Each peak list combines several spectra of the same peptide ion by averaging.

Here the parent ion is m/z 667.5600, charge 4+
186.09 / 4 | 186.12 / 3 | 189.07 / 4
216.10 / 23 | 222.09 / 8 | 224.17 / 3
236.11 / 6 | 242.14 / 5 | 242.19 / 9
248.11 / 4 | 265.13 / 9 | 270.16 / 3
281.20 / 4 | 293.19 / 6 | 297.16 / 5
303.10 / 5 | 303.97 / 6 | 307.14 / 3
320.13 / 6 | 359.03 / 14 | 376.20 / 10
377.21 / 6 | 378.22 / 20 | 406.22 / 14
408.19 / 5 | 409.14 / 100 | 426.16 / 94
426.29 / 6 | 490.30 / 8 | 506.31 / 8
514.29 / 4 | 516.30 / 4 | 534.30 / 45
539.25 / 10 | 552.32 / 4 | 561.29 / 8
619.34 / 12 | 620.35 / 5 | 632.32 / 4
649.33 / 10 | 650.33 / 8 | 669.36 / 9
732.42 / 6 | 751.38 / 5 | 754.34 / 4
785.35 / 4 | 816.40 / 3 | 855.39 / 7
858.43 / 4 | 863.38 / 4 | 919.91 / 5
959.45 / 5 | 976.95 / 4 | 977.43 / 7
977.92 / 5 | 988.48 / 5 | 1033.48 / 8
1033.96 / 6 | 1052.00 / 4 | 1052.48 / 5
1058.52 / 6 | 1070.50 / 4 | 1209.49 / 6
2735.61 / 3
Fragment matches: {"307.14": "y2 +C(cam)K", "408.19": "y3 +T", "754.34": "y6 +C(cam)SV", "855.39": "y7 +T", "1209.49": "y10 +GC(cam)H", "863.38": "y14^2+", "919.91": "y15^2+ +L", "976.95": "y16^2+ +N", "1033.48": "y17^2+ +L", "216.10": "b2 +SQ", "297.16": "b3-H2O", "1033.96": "y17^2+ iso1"}
Top candidate: SQVGMVLNLDKC(cam)IGC(cam)HTC(cam)SVTC(cam)K [90%]
PTMs: carbamidomethylation on C12, carbamidomethylation on C15, carbamidomethylation on C18 and carbamidomethylation on C22
Chemical formula: C107H183N33O36S5
Monoisotopic mass: 2666.2107 Da
Explained intensity: 13%
Residues the ladder does not order: S1-Q2, V3-V6, D10-I13, G14-H16, C18-V20, C22-K23

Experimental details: Species sampled: Escherichia coli. MS/MS fragmentation: HCD.